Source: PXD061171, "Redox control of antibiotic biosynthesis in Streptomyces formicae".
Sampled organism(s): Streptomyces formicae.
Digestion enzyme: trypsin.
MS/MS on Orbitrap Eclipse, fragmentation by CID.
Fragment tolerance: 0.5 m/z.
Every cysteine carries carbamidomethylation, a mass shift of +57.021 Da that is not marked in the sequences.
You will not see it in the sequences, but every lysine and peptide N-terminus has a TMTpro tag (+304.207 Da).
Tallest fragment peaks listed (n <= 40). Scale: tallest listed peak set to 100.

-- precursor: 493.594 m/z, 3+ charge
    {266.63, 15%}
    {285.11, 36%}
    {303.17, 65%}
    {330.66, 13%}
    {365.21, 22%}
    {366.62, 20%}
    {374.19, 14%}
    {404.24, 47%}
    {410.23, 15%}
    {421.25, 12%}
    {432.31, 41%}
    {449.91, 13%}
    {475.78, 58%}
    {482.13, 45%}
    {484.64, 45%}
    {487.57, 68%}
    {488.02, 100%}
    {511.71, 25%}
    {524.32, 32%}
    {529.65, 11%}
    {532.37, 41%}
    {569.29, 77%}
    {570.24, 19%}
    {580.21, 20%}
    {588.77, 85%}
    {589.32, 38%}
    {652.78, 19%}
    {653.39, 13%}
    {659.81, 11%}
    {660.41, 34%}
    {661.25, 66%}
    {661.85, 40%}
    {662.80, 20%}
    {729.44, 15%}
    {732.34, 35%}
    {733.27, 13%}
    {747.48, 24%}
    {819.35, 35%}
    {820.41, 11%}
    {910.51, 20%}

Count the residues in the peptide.
Its length is 9 residues.

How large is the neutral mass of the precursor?
1477.760 Da, from (m/z − 1.00728) × 3.

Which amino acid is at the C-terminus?
R = arginine.

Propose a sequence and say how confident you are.
VQQSYHEQR (99%)

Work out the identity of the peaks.
303.17 y2, 432.31 y3, 569.29 y4, 285.11 y4(2+), 732.34 y5, 366.62 y5(2+), 819.35 y6, 410.23 y6(2+), 404.24 b1, 532.37 b2, 660.41 b3, 747.48 b4, 374.19 b4(2+), 910.51 b5, 524.32 b6(2+), 588.77 b7(2+), 652.78 b8(2+), 729.44 b4-H2O, 365.21 b4-H2O(2+), 487.57 p-H2O(3+), 570.24 y4 isotope, 733.27 y5 isotope, 820.41 y6 isotope